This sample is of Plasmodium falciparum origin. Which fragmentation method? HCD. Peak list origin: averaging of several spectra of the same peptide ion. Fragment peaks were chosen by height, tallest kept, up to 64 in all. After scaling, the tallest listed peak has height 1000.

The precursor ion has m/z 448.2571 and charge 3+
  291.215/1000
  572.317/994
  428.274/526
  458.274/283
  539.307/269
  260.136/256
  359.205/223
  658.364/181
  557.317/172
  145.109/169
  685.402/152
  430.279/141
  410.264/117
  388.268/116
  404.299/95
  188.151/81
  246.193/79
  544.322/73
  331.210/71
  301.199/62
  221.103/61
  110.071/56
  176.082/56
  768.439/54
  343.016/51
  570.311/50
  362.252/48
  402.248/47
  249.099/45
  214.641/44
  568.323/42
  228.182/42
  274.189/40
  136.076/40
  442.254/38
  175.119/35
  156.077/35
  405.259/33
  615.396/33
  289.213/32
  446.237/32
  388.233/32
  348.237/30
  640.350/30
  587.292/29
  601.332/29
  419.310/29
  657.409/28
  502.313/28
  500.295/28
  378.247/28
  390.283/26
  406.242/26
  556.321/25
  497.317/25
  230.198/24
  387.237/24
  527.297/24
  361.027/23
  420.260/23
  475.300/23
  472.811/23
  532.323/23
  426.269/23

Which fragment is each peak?
291.215: y1, 428.274: y2, 214.641: y2^2, 557.317: y3, 658.364: y4, 260.136: b1, 359.205: b2, 458.274: b3, 572.317: b4, 685.402: b5, 274.189: y1-NH3, 410.264: y2-H2O, 539.307: y3-H2O, 640.350: y4-H2O, 768.439: b6-H2O, 331.210: a2, 430.279: a3, 544.322: a4, 657.409: a5, 442.254: prec-H2O^3, 426.269: int VVNL, 110.071: imm H, 145.109: cleaved tag

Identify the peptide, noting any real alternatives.
[iTRAQ4plex]-DVVNLTEHK[iTRAQ4plex]
Conf.: almost certain, 99%

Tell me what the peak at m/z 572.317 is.
For m/z 572.317, the assignment is b4: the first 4 residues (DVVN), charge 1+.

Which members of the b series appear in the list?
b1, b2, b3, b4 and b5.